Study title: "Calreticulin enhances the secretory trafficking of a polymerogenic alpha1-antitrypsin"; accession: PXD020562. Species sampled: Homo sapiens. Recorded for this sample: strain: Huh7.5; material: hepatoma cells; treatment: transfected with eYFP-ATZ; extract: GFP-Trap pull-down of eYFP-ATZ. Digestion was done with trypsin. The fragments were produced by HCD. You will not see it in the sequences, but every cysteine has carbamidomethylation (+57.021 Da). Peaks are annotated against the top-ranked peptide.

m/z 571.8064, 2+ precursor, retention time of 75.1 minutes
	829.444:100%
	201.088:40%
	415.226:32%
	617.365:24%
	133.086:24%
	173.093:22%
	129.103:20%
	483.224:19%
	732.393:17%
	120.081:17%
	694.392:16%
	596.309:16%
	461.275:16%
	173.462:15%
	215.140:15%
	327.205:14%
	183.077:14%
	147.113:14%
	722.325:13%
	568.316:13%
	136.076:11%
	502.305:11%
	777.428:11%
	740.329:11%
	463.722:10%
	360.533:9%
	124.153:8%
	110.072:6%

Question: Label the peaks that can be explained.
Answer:
- 147.113: y1+
- 461.275: y4+
- 617.365: y6+
- 732.393: y7+
- 829.444: y8+
- 415.226: y8++
- 201.088: b2+
- 129.103: y1-H2O+
- 183.077: b2-H2O+
- 173.093: a2+
- 327.205: internal-VNI
- 483.224: internal-PDGVN
- 596.309: internal-PDGVNI

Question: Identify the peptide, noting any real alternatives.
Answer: EALPDGVNISK (confidence 0.99)

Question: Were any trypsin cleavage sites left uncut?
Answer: The peptide contains none.